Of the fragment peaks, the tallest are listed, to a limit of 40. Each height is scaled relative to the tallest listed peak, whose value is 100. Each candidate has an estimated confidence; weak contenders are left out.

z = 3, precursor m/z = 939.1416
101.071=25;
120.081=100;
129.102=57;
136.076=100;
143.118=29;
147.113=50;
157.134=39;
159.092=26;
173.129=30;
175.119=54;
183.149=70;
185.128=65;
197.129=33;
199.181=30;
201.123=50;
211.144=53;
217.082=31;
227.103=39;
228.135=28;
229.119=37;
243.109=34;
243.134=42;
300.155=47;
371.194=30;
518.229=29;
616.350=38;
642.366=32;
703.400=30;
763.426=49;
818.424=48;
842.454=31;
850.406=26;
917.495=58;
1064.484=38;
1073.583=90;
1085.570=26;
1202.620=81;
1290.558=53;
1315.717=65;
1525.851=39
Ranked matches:
1. IAIDAM[Oxidation]GGDFGPEPIIEGVVDALDEKK (0.90)
Modified residues: oxidation on M6
Molecular formula: C124H199N29O43S
Mass error: +1.2 ppm
Intensity explained: 67%
Bonds covered: 10 of 26
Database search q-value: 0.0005
Observed mass: 2814.403 Da
Order taken from the database: I1-A2, I3-G11, P12-E13, P14-I15, G18-V19, A22-K26
Fragment ions: 147.113 y1; 703.400 y6; 818.424 y7; 917.495 y8; 1073.583 y10; 1202.620 y11; 1315.717 y12; 1525.851 y14; 763.426 y14^2; 185.128 b2; 1064.484 b11; 1290.558 b13; 129.102 y1-H2O; 157.134 a2; 183.149 internal-PI-CO; 201.123 internal-ID-CO; 211.144 internal-PI; 227.103 internal-PE; 229.119 internal-ID; 243.134 internal-IE; 300.155 internal-AID; 371.194 internal-AIDA; 120.081 Imm-F

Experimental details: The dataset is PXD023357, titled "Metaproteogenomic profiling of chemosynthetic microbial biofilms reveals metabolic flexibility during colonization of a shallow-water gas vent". Digestion of the proteins employed trypsin.